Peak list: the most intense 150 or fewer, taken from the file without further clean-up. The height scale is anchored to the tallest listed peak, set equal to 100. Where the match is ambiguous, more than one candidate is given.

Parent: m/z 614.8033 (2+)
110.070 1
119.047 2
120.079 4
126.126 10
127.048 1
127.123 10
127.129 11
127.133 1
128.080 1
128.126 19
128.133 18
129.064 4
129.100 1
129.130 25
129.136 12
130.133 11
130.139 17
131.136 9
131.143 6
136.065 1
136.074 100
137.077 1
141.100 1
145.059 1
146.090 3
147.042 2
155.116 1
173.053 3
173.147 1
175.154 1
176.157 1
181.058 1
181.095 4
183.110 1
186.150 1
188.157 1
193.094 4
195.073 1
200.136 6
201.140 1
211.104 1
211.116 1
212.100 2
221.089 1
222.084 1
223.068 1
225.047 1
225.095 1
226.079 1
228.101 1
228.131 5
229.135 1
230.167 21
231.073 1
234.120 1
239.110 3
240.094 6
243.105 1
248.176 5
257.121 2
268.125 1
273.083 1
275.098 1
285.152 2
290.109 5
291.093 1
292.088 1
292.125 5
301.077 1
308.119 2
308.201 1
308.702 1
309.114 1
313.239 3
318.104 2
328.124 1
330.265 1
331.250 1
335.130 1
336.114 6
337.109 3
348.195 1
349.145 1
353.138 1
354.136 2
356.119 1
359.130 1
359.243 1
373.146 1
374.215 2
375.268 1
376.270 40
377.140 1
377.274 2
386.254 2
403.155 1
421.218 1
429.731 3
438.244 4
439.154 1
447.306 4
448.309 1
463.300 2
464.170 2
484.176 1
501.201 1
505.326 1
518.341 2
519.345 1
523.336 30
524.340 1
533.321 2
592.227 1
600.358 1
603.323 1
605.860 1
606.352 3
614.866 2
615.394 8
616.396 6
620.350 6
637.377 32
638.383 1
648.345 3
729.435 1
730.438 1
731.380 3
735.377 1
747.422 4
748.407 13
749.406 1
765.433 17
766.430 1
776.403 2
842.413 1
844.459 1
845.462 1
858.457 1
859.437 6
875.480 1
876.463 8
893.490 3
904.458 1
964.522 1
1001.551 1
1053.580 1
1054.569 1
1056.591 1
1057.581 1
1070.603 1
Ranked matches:
1. DGYQQNFK(+229.16), probability 0.99
Molecular formula: C52[13C]4H82N13[15N]O17; Bonds covered: 6 of 7; Protein match: Caprin-1 (Caprin1, Q60865); Position in protein: 666-673; Taxon: Mus musculus
Peak annotations: Imm-F (120.079); reporter ion (126.126); reporter ion (127.123); reporter ion (127.129); reporter ion (127.133); reporter ion (128.126); reporter ion (128.133); reporter ion (129.130); reporter ion (129.136); reporter ion (130.133); reporter ion (130.139); reporter ion (131.136); reporter ion (131.143); Imm-Y (136.074); Imm-Y M+1 (137.077); a2 (145.059); b2 (173.053); GY-CO internal (193.094); GY internal (221.089); cleaved tag (230.167); QN internal (243.105); QQ internal (257.121); YQ internal (292.125); a3 (308.119); b3-H2O (318.104); b3 (336.114); GYQ internal (349.145); y1-NH3 (359.243); y1 (376.270); y1 M+1 (377.274); b4 (464.170); y2-H2O (505.326); y2 (523.336); y2 M+1 (524.340); b5 (592.227); y3-NH3 (620.350); y3 (637.377); y3 M+1 (638.383); y4-H2O (747.422); y4-NH3 (748.407); y4-NH3 M+1 (749.406); y4 (765.433); y4 M+1 (766.430); y5-NH3 (876.463); y5 (893.490)

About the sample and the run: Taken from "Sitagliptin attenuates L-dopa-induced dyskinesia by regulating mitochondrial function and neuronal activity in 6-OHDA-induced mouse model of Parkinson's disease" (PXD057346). The sample comes from Mus musculus. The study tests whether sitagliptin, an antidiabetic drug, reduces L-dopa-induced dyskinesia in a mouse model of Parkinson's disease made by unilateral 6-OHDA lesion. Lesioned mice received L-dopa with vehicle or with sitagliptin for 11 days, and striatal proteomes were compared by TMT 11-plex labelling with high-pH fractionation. Sample details: run type: fraction series; material: striatum; mixed conditions: vehicle + L-dopa and sitagliptin + L-dopa; fraction: fraction 01. Proteolytic enzyme: trypsin. Spectra were acquired by HCD fragmentation; the instrument was Orbitrap Exploris 240.